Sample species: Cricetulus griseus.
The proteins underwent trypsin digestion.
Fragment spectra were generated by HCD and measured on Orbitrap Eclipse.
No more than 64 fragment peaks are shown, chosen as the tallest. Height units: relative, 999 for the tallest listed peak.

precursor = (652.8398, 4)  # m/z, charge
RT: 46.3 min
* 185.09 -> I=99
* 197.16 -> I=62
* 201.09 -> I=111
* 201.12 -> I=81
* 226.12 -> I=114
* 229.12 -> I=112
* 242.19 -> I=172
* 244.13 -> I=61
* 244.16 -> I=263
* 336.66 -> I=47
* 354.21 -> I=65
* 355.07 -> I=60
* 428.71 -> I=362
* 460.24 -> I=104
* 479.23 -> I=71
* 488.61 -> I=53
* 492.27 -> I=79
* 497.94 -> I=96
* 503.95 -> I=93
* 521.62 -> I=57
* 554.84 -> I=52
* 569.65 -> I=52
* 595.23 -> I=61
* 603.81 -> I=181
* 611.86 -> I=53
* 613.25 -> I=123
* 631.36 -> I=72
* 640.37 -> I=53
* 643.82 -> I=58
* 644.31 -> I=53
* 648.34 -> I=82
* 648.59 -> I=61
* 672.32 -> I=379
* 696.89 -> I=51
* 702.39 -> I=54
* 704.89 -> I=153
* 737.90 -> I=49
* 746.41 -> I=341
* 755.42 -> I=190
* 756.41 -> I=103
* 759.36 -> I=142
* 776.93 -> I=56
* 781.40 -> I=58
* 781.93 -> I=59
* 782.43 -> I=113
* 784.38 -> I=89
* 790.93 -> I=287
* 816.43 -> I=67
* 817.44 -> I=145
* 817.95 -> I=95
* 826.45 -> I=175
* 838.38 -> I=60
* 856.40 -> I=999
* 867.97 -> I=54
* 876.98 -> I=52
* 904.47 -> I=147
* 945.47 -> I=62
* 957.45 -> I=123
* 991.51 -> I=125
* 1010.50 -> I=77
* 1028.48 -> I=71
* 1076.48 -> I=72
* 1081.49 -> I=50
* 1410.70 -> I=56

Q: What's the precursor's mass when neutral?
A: 2607.330 Da, where the mass equals 4 times (m/z − 1.00728).

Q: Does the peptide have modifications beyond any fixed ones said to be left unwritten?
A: Modifications to report: none.

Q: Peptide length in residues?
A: It has 25 residues.

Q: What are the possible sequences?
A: KLPQKPTTLTNGETAATPSPDSEPK
Estimated probability: 0.99

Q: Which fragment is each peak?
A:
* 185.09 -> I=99 int. PS
* 197.16 -> I=62 n/a
* 201.09 -> I=111 n/a
* 201.12 -> I=81 n/a
* 226.12 -> I=114 int. PQ
* 229.12 -> I=112 n/a
* 242.19 -> I=172 b2
* 244.13 -> I=61 n/a
* 244.16 -> I=263 y2
* 336.66 -> I=47 y6(2+)
* 354.21 -> I=65 int. PQK
* 355.07 -> I=60 n/a
* 428.71 -> I=362 y8(2+)
* 460.24 -> I=104 y4
* 479.23 -> I=71 y9(2+)
* 488.61 -> I=53 n/a
* 492.27 -> I=79 n/a
* 497.94 -> I=96 n/a
* 503.95 -> I=93 b14(3+)
* 521.62 -> I=57 n/a
* 554.84 -> I=52 b10(2+)
* 569.65 -> I=52 n/a
* 595.23 -> I=61 n/a
* 603.81 -> I=181 n/a
* 611.86 -> I=53 b11(2+)
* 613.25 -> I=123 int. PSPDSE
* 631.36 -> I=72 n/a
* 640.37 -> I=53 b12(2+)
* 643.82 -> I=58 n/a
* 644.31 -> I=53 n/a
* 648.34 -> I=82 parent-H2O(4+)
* 648.59 -> I=61 parent-NH3(4+)
* 672.32 -> I=379 y6
* 696.89 -> I=51 n/a
* 702.39 -> I=54 n/a
* 704.89 -> I=153 b13(2+)
* 737.90 -> I=49 n/a
* 746.41 -> I=341 b14-H2O(2+)
* 755.42 -> I=190 b14(2+)
* 756.41 -> I=103 n/a
* 759.36 -> I=142 y7
* 776.93 -> I=56 n/a
* 781.40 -> I=58 n/a
* 781.93 -> I=59 b15-H2O(2+)
* 782.43 -> I=113 b15-NH3(2+)
* 784.38 -> I=89 n/a
* 790.93 -> I=287 b15(2+)
* 816.43 -> I=67 n/a
* 817.44 -> I=145 n/a
* 817.95 -> I=95 b16-NH3(2+)
* 826.45 -> I=175 b16(2+)
* 838.38 -> I=60 y8-H2O
* 856.40 -> I=999 y8
* 867.97 -> I=54 b17-H2O(2+)
* 876.98 -> I=52 b17(2+)
* 904.47 -> I=147 n/a
* 945.47 -> I=62 n/a
* 957.45 -> I=123 y9
* 991.51 -> I=125 n/a
* 1010.50 -> I=77 n/a
* 1028.48 -> I=71 y10
* 1076.48 -> I=72 n/a
* 1081.49 -> I=50 n/a
* 1410.70 -> I=56 n/a